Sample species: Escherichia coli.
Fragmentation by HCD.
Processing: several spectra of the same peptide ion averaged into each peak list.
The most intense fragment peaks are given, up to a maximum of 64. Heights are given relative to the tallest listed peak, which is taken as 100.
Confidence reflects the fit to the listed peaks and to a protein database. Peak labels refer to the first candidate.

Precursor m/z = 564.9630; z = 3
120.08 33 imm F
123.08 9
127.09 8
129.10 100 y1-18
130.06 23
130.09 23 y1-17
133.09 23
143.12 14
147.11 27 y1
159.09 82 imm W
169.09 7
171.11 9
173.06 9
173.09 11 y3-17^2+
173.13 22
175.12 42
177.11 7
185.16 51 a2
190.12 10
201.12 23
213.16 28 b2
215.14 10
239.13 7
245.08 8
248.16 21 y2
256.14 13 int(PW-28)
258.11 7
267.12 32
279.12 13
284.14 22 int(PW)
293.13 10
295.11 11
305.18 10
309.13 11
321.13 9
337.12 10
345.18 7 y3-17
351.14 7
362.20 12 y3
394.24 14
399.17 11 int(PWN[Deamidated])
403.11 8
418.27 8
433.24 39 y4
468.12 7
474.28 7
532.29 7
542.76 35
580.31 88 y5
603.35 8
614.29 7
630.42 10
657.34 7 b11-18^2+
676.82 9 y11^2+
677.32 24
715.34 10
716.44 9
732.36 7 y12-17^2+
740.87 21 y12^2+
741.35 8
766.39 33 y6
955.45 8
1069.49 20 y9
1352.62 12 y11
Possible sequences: {"IVKPWN[Deamidated]STWFANTK": "99%"}
Chemical formula: C81H117N19O21
Theoretical neutral mass: 1691.8671 Da
Bonds covered: 9 of 13
Organism: Escherichia coli